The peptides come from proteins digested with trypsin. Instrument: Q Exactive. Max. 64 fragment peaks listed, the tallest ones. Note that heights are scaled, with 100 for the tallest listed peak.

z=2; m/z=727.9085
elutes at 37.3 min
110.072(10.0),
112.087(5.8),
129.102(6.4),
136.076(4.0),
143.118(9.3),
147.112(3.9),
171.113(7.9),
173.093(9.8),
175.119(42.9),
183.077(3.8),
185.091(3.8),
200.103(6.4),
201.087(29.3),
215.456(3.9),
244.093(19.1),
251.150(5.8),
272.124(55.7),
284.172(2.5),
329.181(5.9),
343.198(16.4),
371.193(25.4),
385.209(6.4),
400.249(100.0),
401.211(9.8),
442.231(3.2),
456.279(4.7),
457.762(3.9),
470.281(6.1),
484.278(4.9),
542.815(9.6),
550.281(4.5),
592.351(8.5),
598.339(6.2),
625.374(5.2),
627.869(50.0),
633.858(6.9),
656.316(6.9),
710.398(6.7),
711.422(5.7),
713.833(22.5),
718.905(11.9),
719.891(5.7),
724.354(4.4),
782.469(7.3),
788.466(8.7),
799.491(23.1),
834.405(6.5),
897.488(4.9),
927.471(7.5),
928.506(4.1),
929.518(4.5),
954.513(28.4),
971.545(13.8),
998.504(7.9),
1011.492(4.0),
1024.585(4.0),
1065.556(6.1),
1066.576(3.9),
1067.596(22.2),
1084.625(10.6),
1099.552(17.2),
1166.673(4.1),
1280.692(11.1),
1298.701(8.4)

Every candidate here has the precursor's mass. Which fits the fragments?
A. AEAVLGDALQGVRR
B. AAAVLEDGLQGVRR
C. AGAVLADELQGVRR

AEAVLGDALQGVRR, candidate A. The b and y ions that match come to 14 for A, 2 for B and 3 for C.

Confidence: confident, 99%
What each peak is:
| m/z | ion |
|---|---|
| 175.119 | y1 +R |
| 799.491 | y7 |
| 400.249 | y7++ |
| 457.762 | y8++ +D |
| 971.545 | y9 +G |
| 1084.625 | y10 +L |
| 542.815 | y10++ |
| 592.351 | y11++ +V |
| 627.869 | y12++ +A |
| 201.087 | b2 +AE |
| 272.124 | b3 +A |
| 371.193 | b4 +V |
| 484.278 | b5 +L |
| 1280.692 | b13 |
| 470.281 | y4-NH3 |
| 598.339 | y5-NH3 |
| 711.422 | y6-NH3 |
| 782.469 | y7-NH3 |
| 897.488 | y8-NH3 |
| 954.513 | y9-NH3 |
| 1067.596 | y10-NH3 |
| 1166.673 | y11-NH3 |
| 183.077 | b2-H2O |
| 173.093 | a2 |
| 343.198 | a4 |
| 456.279 | a5 |
| 718.905 | prec-H2O++ |
| 143.118 | internal AV-CO |
| 171.113 | internal AV |
| 244.093 | internal GDA |
| 385.209 | internal VLGD |
| 112.087 | imm R-NH3 |